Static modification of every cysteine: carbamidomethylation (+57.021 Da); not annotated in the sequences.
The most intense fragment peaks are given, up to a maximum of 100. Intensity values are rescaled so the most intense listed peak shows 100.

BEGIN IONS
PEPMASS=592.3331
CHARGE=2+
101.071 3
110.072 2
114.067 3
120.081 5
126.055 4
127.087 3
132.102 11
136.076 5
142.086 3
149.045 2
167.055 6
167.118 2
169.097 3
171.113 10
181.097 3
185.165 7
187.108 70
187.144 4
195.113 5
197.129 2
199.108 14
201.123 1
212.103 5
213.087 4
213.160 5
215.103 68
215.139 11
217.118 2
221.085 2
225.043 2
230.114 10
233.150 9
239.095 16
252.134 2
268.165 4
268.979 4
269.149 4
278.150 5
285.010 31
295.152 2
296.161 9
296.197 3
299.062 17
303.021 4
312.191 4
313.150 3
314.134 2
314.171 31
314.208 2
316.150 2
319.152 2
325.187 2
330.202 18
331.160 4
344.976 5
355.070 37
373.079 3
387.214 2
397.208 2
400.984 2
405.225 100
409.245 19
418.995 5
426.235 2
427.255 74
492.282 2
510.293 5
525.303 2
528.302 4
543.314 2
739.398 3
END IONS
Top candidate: DVVLTQTPPTL
Match confidence: secure, 99%
Modified residues: none
Calculated mass: 1182.6496 Da
Neutral mass: 1182.652 Da
Order not shown by the fragments: D1-V2, Q6-P8
What each peak is:
b4	427.255
a2	187.108
b2	215.103
b3	314.171
b4-H2O	409.245
y3	330.202
int. TP	199.108
y1	132.102
y2-H2O	215.139
int. TP-CO	171.113
int. TQ	230.114
b3-H2O	296.161
y2	233.150
int. VL-CO	185.165
int. VL	213.160
b5-H2O	510.293
int. PP	195.113
int. TQ-H2O	212.103
y3-H2O	312.191
b5	528.302
int. TQT	331.160
imm. Q	101.071
int. TP-H2O	181.097
int. TQT-H2O	313.150
b7-H2O	739.398
int. VLT-H2O	296.197
int. TPPT	397.208
int. PP-CO	167.118
int. VLT	314.208

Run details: Species sampled: Rattus norvegicus. Experimental condition: method: nanoLC-MS/MS, data-dependent acquisition, label-free. Protease for the digest: trypsin.